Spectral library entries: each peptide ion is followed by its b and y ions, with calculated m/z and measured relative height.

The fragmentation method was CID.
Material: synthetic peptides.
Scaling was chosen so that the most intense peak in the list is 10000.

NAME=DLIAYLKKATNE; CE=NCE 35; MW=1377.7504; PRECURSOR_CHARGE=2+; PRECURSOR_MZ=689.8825
Peak	mass	Intensity	label
1	229.12	2600	b2
2	262.10	800	y2
3	342.20	3501	b3
4	345.69	200	y6^2+
5	363.15	600	y3
6	402.23	200	y7^2+
7	413.24	2700	b4
8	434.19	400	y4
9	483.77	1500	y8^2+
10	508.81	200	b9^2+
11	519.28	6001	y9^2+
12	559.33	500	b10^2+
13	562.28	4099	y5
14	576.30	10000	b5
15	616.36	1400	b11^2+
16	632.37	4099	y11^2+
17	803.46	6299	y7
18	945.58	1200	b8
19	966.53	7100	y8
20	1016.61	1801	b9
21	1037.56	7598	y9
22	1117.66	1400	b10
23	1150.65	800	y10

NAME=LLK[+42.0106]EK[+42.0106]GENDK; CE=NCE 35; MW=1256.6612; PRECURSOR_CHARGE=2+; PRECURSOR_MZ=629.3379
Peak	mass	Intensity	label
1	227.18	800	b2
2	262.14	400	y2
3	376.18	1000	y3
4	377.23	100	b6^2+
5	397.28	3101	b3
6	441.75	1899	b7^2+
7	498.77	500	b8^2+
8	505.23	300	y4
9	516.25	10000	y8^2+
10	526.32	1100	b4
11	556.29	100	b9^2+
12	562.25	3301	y5
13	572.80	1200	y9^2+
14	696.43	1600	b5
15	732.35	2200	y6
16	753.45	200	b6
17	861.39	4299	y7
18	882.49	700	b7
19	996.54	600	b8
20	1031.50	3000	y8
21	1111.56	500	b9

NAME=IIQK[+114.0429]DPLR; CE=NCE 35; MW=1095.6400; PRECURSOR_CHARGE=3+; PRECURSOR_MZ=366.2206
Peak	mass	Intensity	label
1	175.12	300	y1
2	193.13	2200	y3^2+
3	227.18	3000	b2
4	250.65	200	y4^2+
5	288.20	700	y2
6	299.19	1300	b4^2+
7	355.23	1000	b3
8	356.70	10000	b5^2+
9	371.71	300	y5^2+
10	385.26	8701	y3
11	405.23	200	b6^2+
12	435.74	7100	y6^2+
13	461.77	100	b7^2+
14	492.29	3401	y7^2+
15	500.28	1300	y4
16	712.40	700	b5

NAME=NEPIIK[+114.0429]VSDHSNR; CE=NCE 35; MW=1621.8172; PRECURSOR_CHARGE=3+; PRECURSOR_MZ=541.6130
Peak	mass	Intensity	label
1	244.09	600	b2
2	407.69	100	y7^2+
3	498.28	400	b8^2+
4	528.76	200	y8^2+
5	585.30	300	y9^2+
6	641.85	200	y10^2+
7	690.37	10000	y11^2+
8	754.89	100	y12^2+

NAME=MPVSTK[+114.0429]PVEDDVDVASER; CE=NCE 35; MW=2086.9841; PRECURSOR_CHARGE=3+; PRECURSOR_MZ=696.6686
Peak	mass	Intensity	label
1	229.10	200	b2
2	304.16	300	y2
3	328.17	2300	b3
4	388.20	100	y7^2+
5	391.19	2300	y3
6	415.20	400	b4
7	445.71	100	y8^2+
8	462.23	5400	y4
9	477.76	1000	b8^2+
10	516.25	600	b5
11	542.28	1700	b9^2+
12	561.30	3601	y5
13	567.75	300	y10^2+
14	599.79	1600	b10^2+
15	657.31	3701	b11^2+
16	665.81	3000	y12^2+
17	676.33	10000	y6
18	706.84	1200	b12^2+
19	758.39	2800	b6
20	764.35	1899	b13^2+
21	775.39	2400	y7
22	786.88	900	y13^2+
23	813.89	800	b14^2+
24	837.40	1000	y14^2+
25	849.41	700	b15^2+
26	855.44	200	b7
27	880.92	4199	y15^2+
28	890.42	1700	y8
29	892.92	300	b16^2+
30	930.45	1300	y16^2+
31	954.51	1100	b8
32	978.98	3501	y17^2+
33	1005.45	2500	y9
34	1083.55	400	b9
35	1134.49	1500	y10
36	1198.58	200	b10
37	1313.60	200	b11
38	1330.61	1100	y12

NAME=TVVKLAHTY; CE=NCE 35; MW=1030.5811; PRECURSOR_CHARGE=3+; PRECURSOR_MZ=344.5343
Peak	mass	Intensity	label
1	182.08	100	y1
2	201.12	1200	b2
3	283.13	200	y2
4	302.66	200	y5^2+
5	366.71	200	y6^2+
6	375.24	100	b7^2+
7	416.24	10000	y7^2+
8	425.76	200	b8^2+
9	465.77	1000	y8^2+
10	604.31	300	y5

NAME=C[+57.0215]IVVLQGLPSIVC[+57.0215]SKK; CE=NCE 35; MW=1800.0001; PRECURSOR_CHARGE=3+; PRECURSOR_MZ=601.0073
Peak	mass	Intensity	label
1	274.12	700	b2
2	373.19	600	b3
3	459.76	700	y8^2+
4	472.26	300	b4
5	516.30	200	y9^2+
6	522.27	200	y4
7	544.81	600	y10^2+
8	585.34	500	b5
9	608.84	200	y11^2+
10	621.34	200	y5
11	665.38	2100	y12^2+
12	713.40	200	b6
13	714.92	2000	y13^2+
14	734.42	100	y6
15	764.45	10000	y14^2+
16	770.42	600	b7
17	821.45	200	y7
18	827.95	100	b15^2+
19	883.51	200	b8
20	918.51	1200	y8
21	1088.61	100	y10